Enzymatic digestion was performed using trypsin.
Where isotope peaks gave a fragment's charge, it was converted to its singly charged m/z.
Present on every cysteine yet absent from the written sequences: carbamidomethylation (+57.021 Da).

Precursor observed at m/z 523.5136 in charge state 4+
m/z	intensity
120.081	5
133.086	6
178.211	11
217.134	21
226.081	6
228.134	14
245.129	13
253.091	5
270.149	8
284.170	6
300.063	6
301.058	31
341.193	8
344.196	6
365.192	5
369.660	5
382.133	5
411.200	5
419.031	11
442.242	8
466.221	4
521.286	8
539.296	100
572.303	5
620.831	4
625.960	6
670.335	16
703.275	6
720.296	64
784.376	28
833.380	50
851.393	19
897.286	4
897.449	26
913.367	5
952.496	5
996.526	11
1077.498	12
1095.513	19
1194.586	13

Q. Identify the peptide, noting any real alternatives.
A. ENLEHDLPFVLNMPTGHK
Certainty: very high, 99%

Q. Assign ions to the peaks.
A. {"284.170": "y2 +HK", "341.193": "y3 +G", "442.242": "y4 +T", "539.296": "y5 +P", "270.149": "y5^2+", "670.335": "y6 +M", "784.376": "y7 +N", "897.449": "y8 +L", "996.526": "y9 +V", "572.303": "y10^2+ +F", "620.831": "y11^2+ +P", "369.660": "b6^2+", "851.393": "b7 +L", "1095.513": "b9 +PF", "1194.586": "b10 +V", "521.286": "y5-H2O", "226.081": "b2-H2O", "720.296": "b6-H2O", "833.380": "b7-H2O", "466.221": "b8-NH3^2+", "1077.498": "b9-H2O", "217.134": "internal PF-CO", "228.134": "internal NL", "245.129": "internal PF", "253.091": "internal HD", "344.196": "internal PFV", "382.133": "internal EHD", "120.081": "immonium F"}

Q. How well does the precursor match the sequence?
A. Using the theoretical m/z of 523.5137, one obtains an error of -0.1 ppm.

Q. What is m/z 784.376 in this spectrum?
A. The peak at m/z 784.376 belongs to y7, i.e. the last 7 residues (NMPTGHK), charge 1+.

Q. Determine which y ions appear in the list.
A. y2, y3, y4, y5, y6, y7, y8, y9, y10 and y11.